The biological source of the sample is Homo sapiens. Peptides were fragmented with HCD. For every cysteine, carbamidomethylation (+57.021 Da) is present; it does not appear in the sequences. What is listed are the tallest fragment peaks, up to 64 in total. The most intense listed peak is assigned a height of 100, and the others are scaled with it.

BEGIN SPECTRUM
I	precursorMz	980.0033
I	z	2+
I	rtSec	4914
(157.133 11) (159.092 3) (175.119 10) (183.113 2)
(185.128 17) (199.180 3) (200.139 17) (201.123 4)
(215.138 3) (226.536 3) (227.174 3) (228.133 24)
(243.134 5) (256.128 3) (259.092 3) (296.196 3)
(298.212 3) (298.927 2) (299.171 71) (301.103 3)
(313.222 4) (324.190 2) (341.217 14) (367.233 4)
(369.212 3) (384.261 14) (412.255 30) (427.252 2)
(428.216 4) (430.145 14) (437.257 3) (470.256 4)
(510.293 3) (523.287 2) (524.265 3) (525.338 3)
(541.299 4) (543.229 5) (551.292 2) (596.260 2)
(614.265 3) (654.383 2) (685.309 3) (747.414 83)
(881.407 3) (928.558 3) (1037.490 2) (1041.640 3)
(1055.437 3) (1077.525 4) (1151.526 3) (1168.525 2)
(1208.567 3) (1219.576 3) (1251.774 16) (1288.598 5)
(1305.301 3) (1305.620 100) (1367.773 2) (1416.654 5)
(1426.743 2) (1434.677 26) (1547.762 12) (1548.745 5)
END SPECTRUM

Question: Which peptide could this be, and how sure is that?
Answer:
1. AINLLEPMTNDPVNYVR [secure]

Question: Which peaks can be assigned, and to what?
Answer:
157.13	a2
175.12	y1
185.13	b2
199.18	internal-LL-CO
200.14	internal-IN-CO
215.14	internal-LE-CO
227.17	internal-LL
228.13	internal-IN
243.13	internal-LE
299.17	b3
341.22	internal-INL
384.26	a4
412.26	b4
470.26	internal-NLLE
525.34	b5
551.29	y4
654.38	b6
747.41	y6
1077.53	y9
1208.57	y10
1288.60	y11-NH3
1305.62	y11
1416.65	y12-H2O
1434.68	y12
1547.76	y13

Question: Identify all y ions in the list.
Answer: y1, y4, y6, y9, y10, y11, y12 and y13.

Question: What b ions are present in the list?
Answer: b2, b3, b4, b5 and b6.

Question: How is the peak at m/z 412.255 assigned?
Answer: You are looking at b4 at m/z 412.255, which corresponds to the first 4 residues (AINL), charge 1+.